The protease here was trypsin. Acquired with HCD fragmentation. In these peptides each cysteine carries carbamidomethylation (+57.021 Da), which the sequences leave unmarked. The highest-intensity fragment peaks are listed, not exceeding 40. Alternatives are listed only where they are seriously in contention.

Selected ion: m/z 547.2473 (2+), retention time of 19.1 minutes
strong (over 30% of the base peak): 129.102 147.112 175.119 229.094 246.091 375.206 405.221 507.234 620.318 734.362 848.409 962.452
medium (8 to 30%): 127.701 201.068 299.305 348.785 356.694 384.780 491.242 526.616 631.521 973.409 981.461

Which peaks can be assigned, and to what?
175.119  y1 +R
507.234  y4 +SNM
620.318  y5 +L
734.362  y6 +N
848.409  y7 +N
962.452  y8 +N
246.091  b2 +MN
229.094  NN internal

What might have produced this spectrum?
MNNNLSNMR (confidence 0.99)

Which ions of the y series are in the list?
y1, y4, y5, y6, y7 and y8.

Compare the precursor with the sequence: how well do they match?
With a calculated m/z of 547.2475, the error comes to -0.4 ppm.